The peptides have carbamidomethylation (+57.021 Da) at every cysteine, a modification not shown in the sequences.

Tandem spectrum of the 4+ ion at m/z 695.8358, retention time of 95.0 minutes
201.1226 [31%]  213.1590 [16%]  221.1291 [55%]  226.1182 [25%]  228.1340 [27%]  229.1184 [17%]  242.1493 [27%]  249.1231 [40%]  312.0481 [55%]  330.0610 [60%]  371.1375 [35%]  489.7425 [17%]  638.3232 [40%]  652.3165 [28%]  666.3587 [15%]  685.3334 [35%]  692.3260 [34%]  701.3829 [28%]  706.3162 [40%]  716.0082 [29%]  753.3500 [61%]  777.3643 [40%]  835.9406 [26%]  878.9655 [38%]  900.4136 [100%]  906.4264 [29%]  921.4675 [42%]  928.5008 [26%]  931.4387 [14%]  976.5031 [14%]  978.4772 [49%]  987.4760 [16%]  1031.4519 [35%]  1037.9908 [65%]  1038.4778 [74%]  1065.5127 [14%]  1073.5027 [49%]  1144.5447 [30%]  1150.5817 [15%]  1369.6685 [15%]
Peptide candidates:
1) FTGTNIAPDEHVQPQLMFDYDGKR selected as M+1: favoured
2) FTGTN[+0.9840]IAPDEHVQPQLMFDYDGKR: outside chance
Protein match: Pre-mRNA-splicing factor SLU7 (SLU7, O95391)
Protein positions: 144-167
Measured neutral mass: 2779.314 Da (M+1 peak)
Annotated peaks (top candidate):
221.1291: a2
226.1182: QP internal
228.1340: NI internal
242.1493: QL internal
249.1231: b2
638.3232: y5
685.3334: y11++
692.3260: y17+++
706.3162: PDEHVQ internal
716.0082: y18+++
753.3500: y6
900.4136: y7
931.4387: b17-H2O++
1031.4519: y8
1037.9908: y17++
1073.5027: y18++
1144.5447: y9
1369.6685: y11

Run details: The sample originates from Homo sapiens. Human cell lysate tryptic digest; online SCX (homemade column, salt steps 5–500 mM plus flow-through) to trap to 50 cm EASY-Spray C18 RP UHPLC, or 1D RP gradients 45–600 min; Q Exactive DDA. Sample conditions: material: cell lysate tryptic digest; method: 1D RP UHPLC-MS/MS, 180 min gradient. enzyme=trypsin. Fragmentation type: HCD.